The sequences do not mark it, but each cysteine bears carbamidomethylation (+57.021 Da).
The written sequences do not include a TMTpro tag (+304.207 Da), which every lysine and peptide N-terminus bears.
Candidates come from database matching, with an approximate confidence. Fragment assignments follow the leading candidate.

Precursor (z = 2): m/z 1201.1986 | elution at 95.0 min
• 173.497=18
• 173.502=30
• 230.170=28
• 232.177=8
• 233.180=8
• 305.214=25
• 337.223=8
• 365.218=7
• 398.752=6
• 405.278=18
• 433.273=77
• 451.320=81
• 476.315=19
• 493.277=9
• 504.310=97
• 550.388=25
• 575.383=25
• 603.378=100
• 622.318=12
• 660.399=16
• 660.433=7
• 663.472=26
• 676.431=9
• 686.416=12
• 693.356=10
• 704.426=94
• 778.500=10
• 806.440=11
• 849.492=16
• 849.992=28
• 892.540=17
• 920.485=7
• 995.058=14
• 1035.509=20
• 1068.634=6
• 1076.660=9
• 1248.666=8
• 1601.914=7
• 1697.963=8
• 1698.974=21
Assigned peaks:
- 451.32: y1 +K
- 550.39: y2 +V
- 663.47: y3 +L
- 778.50: y4 +D
- 892.54: y5 +N
- 1076.66: y7 +AI
- 1697.96: y13
- 849.49: y13++
- 433.27: b1 +Q
- 504.31: b2 +A
- 603.38: b3 +V
- 704.43: b4 +T
- 1068.63: b8
- 686.42: b4-H2O
- 405.28: a1
- 476.32: a2
- 575.38: a3
- 676.43: a4
- 365.22: int(PPGL)
- 493.28: int(PPGLQ)
- 622.32: int(PPGLQE)
- 305.21: tag ion
- 849.99: y13++ iso1
Likeliest peptide: QAVTPPGLQEAINDLVK
Match confidence: secure, 99%
Close rivals: none
Molecular formula: C95[13C]14H183N23[15N]4O32
Monoisotopic mass: 2400.3874 Da
Precursor error: -2.0 ppm
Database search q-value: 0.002
Residues the ladder does not order: P5-L8, Q9-E10, A11-I12

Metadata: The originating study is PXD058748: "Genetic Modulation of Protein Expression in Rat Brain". The sample was sourced from Rattus norvegicus. Sample details: material: whole brain. Proteolytic enzyme: trypsin. Data were collected with HCD fragmentation on Orbitrap Fusion.